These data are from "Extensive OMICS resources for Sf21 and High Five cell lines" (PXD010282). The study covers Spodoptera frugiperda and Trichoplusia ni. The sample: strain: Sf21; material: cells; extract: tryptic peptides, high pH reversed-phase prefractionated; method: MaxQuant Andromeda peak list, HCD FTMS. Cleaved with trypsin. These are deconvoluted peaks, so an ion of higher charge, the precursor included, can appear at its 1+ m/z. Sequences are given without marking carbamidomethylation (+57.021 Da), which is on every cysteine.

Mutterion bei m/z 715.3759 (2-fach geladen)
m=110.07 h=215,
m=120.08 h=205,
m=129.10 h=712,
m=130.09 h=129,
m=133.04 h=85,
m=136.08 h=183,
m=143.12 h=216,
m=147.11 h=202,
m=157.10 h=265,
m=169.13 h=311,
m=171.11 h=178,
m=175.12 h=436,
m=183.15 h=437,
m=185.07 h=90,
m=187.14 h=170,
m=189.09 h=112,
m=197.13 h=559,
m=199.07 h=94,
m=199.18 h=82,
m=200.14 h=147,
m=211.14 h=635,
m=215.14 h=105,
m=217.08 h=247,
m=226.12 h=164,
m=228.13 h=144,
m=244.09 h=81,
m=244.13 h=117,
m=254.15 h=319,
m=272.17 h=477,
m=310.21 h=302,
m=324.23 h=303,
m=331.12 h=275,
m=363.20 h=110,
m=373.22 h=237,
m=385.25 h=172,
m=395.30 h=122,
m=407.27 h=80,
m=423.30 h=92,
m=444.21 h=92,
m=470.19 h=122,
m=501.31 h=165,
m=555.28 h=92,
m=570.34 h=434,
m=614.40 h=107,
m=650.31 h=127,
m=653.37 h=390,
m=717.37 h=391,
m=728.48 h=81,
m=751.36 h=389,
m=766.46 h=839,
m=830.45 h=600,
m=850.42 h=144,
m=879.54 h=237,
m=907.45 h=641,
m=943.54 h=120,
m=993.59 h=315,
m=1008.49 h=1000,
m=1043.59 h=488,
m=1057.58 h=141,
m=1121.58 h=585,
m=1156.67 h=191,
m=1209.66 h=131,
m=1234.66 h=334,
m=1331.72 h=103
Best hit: GVSENIIM[Oxidation]GQLPR
Match probability: 99%
Calculated monoisotopic mass: 1428.7395 Da | Precursor error: -1.6 ppm | Share of listed intensity explained: 38% | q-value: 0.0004
Labelled peaks: y7-CH4SO = 766.46 | a2 = 129.10 | y7 = 830.45 | y2 = 272.17 | y1 = 175.12 | y5 = 570.34 | y6 = 717.37 | y6-CH4SO = 653.37 | y9-CH4SO = 993.59 | internal SEN = 331.12 | b2 = 157.10 | y8-CH4SO = 879.54 | y3 = 385.25 | b3-H2O = 226.12 | y9 = 1057.58 | y11-CH4SO = 1209.66 | b5-NH3 = 470.19 | y8 = 943.54 | b3 = 244.13 | internal SENI = 444.21